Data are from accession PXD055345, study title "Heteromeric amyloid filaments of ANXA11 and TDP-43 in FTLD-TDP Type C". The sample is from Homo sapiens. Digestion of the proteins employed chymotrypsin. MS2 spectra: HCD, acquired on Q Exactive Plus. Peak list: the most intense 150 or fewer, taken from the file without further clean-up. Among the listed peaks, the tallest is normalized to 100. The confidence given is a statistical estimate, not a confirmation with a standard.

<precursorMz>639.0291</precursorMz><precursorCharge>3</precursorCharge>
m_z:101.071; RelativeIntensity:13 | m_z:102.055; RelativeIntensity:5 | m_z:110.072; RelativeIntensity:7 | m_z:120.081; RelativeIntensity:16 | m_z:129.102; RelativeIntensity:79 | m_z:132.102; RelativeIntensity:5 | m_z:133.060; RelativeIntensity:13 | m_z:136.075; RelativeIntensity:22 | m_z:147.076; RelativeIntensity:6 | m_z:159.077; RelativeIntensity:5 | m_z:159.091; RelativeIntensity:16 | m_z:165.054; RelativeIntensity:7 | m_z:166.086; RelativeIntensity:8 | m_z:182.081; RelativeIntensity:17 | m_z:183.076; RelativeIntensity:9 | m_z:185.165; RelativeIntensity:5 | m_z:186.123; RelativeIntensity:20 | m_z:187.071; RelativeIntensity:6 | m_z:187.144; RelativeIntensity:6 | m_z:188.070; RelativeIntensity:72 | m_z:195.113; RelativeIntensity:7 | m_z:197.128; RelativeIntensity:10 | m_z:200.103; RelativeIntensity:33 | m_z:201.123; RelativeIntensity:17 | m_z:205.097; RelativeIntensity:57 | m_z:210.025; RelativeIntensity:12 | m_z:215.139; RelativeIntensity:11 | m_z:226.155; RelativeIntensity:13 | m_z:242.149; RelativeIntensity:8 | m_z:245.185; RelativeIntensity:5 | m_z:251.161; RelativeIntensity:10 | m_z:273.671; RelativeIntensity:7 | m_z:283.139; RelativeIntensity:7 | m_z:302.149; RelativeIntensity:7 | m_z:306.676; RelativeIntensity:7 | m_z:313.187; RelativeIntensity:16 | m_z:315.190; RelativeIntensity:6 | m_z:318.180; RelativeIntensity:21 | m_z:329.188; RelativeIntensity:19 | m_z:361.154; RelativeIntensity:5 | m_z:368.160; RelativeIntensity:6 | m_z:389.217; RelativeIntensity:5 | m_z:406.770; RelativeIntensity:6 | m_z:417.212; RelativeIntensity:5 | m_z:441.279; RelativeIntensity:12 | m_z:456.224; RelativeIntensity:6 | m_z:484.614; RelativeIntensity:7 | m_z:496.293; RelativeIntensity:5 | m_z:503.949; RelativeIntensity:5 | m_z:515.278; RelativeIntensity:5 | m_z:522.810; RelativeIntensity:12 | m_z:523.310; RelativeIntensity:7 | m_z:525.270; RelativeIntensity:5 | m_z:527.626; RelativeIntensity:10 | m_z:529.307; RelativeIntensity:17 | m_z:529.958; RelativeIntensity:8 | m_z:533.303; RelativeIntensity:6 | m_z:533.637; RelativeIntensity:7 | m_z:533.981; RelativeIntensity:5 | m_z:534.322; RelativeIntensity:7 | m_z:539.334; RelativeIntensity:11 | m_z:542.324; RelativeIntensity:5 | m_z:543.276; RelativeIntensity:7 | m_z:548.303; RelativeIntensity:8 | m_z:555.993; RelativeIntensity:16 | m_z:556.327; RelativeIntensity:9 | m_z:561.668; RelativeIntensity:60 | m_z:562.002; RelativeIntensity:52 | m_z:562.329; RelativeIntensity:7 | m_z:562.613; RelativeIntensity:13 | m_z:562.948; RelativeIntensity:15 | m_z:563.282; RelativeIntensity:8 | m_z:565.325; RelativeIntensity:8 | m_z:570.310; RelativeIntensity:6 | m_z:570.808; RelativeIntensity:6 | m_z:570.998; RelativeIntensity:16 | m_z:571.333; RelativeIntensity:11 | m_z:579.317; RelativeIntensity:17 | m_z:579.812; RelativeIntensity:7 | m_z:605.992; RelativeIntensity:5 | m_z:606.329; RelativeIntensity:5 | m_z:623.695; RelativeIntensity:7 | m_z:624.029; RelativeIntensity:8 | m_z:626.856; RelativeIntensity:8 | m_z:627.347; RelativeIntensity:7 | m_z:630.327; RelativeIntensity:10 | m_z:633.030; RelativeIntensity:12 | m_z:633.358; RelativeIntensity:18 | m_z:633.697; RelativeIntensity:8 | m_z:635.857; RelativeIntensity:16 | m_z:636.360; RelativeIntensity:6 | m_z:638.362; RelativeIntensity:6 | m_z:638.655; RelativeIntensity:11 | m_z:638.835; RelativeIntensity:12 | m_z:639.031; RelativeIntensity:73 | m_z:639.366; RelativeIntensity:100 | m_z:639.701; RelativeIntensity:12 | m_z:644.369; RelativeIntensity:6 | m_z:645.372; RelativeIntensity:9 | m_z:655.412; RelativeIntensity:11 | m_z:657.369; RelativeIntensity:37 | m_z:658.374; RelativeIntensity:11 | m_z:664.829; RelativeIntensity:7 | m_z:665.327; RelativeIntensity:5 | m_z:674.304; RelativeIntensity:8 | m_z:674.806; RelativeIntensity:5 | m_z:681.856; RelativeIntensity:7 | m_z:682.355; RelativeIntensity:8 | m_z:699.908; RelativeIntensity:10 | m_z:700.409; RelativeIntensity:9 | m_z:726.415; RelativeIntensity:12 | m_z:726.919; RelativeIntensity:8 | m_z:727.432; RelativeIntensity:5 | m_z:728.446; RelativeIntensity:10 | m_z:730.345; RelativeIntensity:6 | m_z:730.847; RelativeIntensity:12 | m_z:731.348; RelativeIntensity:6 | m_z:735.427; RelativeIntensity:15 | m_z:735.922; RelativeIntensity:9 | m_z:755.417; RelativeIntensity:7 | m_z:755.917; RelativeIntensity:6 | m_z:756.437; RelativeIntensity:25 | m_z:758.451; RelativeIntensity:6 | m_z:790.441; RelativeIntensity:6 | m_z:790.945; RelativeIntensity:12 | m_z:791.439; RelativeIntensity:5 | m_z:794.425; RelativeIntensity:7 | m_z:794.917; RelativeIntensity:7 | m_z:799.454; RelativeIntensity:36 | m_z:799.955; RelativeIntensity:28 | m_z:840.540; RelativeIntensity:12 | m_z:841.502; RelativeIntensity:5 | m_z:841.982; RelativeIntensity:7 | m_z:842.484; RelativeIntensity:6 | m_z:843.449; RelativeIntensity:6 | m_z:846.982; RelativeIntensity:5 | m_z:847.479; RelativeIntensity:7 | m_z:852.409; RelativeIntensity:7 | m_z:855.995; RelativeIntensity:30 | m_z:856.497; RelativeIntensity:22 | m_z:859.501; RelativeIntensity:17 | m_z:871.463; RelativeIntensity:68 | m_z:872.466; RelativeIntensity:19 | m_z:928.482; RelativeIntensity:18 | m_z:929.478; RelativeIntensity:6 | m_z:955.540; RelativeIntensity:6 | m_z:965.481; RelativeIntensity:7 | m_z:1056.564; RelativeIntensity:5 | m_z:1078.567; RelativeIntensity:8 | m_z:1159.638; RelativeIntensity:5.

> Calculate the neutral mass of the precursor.
With 1.00728 as the proton mass, (m/z − 1.00728) × 3 = 1914.065 Da.

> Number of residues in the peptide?
Residues: 17.

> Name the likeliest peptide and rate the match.
ATRSIQVDGKTIKAQIW (firm)

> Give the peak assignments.
immonium Q: 101.071
immonium W: 159.091
internal GK: 186.123
internal TI-CO: 187.144
internal TI-H2O: 197.128
b4-NH3 2+: 200.103
internal SI: 201.123
y1: 205.097
internal TI: 215.139
internal IQ: 242.149
internal AQI: 313.187
y2: 318.180
b3: 329.188
internal IKAQ: 441.279
y9 2+: 522.810
y9 2+ M+1: 523.310
b5: 529.307
b11-H2O 2+: 570.310
b11-H2O 2+ M+1: 570.808
b11 2+: 579.317
b12-H2O 2+: 626.856
b12-NH3 2+: 627.347
precursor-H2O 3+: 633.030
precursor-NH3 3+: 633.358
precursor-NH3 3+ M+1: 633.697
b12 2+: 635.857
b12 2+ M+1: 636.360
precursor 3+: 639.031
precursor 3+ M+1: 639.366
precursor 3+ M+2: 639.701
y5: 645.372
b6: 657.369
b6 M+1: 658.374
b13 2+: 699.908
b13 2+ M+1: 700.409
b14-H2O 2+: 726.415
b14-H2O 2+ M+1: 726.919
b14 2+: 735.427
b14 2+ M+1: 735.922
b7: 756.437
y6: 758.451
b15-H2O 2+: 790.441
b15-NH3 2+: 790.945
b15 2+: 799.454
b15 2+ M+1: 799.955
b16-H2O 2+: 846.982
b16-NH3 2+: 847.479
b16 2+: 855.995
b16 2+ M+1: 856.497
y7: 859.501
b8: 871.463
b8 M+1: 872.466
b9: 928.482
b9 M+1: 929.478
y10: 1159.638

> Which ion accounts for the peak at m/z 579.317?
m/z 579.317 represents b11 2+, namely the first 11 residues (ATRSIQVDGKT), charge 2+.

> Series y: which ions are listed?
y1, y2, y5, y6, y7, y9 and y10.